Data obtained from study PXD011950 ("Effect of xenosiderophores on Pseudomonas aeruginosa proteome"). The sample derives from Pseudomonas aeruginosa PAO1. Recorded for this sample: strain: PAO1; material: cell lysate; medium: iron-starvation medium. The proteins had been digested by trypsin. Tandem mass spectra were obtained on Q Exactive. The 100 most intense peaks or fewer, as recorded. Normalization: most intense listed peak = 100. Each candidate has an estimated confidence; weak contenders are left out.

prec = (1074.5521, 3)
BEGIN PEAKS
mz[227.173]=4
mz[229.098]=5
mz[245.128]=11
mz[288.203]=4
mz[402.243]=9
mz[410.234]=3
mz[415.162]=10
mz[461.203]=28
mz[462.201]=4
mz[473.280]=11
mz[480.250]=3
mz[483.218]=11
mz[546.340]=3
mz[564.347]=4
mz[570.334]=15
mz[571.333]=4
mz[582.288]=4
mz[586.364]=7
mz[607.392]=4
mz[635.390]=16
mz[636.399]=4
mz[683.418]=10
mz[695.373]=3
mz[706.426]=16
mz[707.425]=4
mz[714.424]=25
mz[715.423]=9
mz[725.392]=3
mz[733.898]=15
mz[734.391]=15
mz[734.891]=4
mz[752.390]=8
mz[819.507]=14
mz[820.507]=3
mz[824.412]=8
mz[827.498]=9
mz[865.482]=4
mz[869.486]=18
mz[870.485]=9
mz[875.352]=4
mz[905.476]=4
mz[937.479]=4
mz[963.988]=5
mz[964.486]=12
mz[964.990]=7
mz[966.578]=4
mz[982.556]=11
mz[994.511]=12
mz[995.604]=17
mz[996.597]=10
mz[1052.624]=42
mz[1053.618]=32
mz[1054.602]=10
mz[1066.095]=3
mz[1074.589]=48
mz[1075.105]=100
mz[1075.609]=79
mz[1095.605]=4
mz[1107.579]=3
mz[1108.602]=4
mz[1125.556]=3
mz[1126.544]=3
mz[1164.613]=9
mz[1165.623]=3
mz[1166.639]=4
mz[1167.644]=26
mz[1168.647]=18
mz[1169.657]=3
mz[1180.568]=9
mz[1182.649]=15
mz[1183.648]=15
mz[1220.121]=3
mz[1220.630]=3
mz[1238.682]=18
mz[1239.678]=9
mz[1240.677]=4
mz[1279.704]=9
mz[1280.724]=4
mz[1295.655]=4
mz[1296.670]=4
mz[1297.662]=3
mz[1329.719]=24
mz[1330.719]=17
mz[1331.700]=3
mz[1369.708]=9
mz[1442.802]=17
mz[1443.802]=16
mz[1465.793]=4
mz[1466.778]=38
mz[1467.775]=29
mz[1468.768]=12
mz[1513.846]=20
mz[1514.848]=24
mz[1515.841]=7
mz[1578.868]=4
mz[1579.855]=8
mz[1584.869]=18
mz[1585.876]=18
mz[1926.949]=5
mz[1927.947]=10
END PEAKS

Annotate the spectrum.
| m/z | ion |
|---|---|
| 288.203 | y2 |
| 402.243 | y3 |
| 473.280 | y4 |
| 586.364 | y5 |
| 714.424 | y6 |
| 827.498 | y7 |
| 995.604 | y9 |
| 1052.624 | y10 |
| 1167.644 | y11 |
| 1238.682 | y12 |
| 1369.708 | y13 |
| 1466.778 | y14 |
| 733.898 | y14^2+ |
| 1926.949 | y18 |
| 963.988 | y18^2+ |
| 410.234 | b5 |
| 752.390 | b9 |
| 865.482 | b10 |
| 994.511 | b11 |
| 1107.579 | b12 |
| 1164.613 | b13 |
| 1295.655 | b14 |
| 725.392 | y14-NH3^2+ |
| 415.162 | DPMA internal |
| 461.203 | PFTD internal |
| 483.218 | PAAGAD internal |
| 715.423 | y6 isotope |
| 1165.623 | b13 isotope |
| 1168.647 | y11 isotope |
| 1169.657 | y11 2nd isotope |
| 1239.678 | y12 isotope |
| 1240.677 | y12 2nd isotope |
| 1296.670 | b14 isotope |
| 1297.662 | b14 2nd isotope |
| 1467.775 | y14 isotope |
| 1468.768 | y14 2nd isotope |
| 1927.947 | y18 isotope |

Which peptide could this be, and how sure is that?
GLPAAGADVIELGMPFTDPMADGPAIQLANIR (99%)

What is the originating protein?
Tryptophan synthase alpha chain (trpA, P07344), residues 39 to 70.

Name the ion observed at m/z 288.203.
m/z 288.203 corresponds to y2, i.e. the last 2 residues (IR), charge 1+.

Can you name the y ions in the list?
y2, y3, y4, y5, y6, y7, y9, y10, y11, y12, y13, y14 and y18.